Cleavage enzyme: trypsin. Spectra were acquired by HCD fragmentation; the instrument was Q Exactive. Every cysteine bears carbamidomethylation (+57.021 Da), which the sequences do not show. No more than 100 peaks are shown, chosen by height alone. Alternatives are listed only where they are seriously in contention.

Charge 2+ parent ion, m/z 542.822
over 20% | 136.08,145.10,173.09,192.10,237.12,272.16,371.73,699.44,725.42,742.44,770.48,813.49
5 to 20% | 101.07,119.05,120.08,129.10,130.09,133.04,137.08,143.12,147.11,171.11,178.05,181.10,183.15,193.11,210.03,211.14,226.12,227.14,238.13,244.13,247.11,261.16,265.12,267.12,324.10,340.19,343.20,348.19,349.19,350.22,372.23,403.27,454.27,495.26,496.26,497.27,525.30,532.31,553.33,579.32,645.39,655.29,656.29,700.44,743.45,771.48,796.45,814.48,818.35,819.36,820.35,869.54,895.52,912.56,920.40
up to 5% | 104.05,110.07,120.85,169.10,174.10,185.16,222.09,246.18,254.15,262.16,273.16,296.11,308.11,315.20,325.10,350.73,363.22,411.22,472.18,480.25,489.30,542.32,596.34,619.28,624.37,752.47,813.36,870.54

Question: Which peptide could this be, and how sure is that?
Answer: TAVAPIER(cit)VK
Confidence: high, 90%
Close rivals: nothing close

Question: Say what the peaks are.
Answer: 173.09 (b2), 145.10 (a2), 272.16 (b3), 742.44 (y6), 371.73 (y6++), 813.49 (y7), 725.42 (y6-NH3), 129.10 (y1-H2O), 912.56 (y8), 796.45 (y7-NH3), 183.15 (internal PI-CO), 532.31 (y4), 147.11 (y1), 143.12 (internal AV-CO), 171.11 (internal AV), 553.33 (b6), 343.20 (b4), 645.39 (y5), 130.09 (y1-NH3), 372.23 (y6++ iso1), 340.19 (internal PIE), 743.45 (y6 iso1), 895.52 (y8-NH3), 403.27 (y3), 211.14 (internal PI), 497.27 (internal PIER(cit)), 596.34 (internal PIER(cit)V), 246.18 (y2), 411.22 (internal APIE), 363.22 (y6-NH3++), 254.15 (b3-H2O), 174.10 (b2 iso1), 315.20 (a4), 169.10 (internal AP), 273.16 (b3 iso1)